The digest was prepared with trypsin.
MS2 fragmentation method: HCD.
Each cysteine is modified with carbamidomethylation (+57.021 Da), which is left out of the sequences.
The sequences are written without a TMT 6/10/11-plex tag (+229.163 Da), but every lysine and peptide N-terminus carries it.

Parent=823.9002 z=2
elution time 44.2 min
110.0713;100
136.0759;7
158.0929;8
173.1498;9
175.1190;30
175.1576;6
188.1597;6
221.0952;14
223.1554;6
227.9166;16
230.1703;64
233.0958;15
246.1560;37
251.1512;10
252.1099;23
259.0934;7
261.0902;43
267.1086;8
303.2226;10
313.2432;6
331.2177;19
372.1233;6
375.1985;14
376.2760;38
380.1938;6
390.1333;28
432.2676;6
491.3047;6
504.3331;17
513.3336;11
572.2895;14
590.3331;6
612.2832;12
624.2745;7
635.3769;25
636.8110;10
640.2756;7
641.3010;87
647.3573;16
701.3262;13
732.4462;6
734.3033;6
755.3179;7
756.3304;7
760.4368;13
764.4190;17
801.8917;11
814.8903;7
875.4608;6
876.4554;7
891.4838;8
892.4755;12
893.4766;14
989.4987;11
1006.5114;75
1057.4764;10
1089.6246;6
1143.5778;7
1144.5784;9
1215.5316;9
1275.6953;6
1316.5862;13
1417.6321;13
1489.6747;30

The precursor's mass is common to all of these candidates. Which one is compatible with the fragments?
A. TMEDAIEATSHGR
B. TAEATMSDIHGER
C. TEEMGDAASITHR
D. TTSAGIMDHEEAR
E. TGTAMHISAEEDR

TTSAGIMDHEEAR, option D.

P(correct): 99%
Assigned peaks: 175.1190 y1; 246.1560 y2; 375.1985 y3; 641.3010 y5; 756.3304 y6; 1057.4764 y9; 1215.5316 y11; 1316.5862 y12; 331.2177 b1; 432.2676 b2; 590.3331 b4; 647.3573 b5; 760.4368 b6; 891.4838 b7; 1006.5114 b8; 1143.5778 b9; 572.2895 b9++; 636.8110 b10++; 701.3262 b11++; 158.0929 y1-NH3; 624.2745 y5-NH3; 303.2226 a1; 491.3047 a3; 732.4462 a6; 814.8903 p-H2O++; 259.0934 int EE; 267.1086 int HE; 110.0713 immonium H; 230.1703 tag ion; 1144.5784 b9 iso1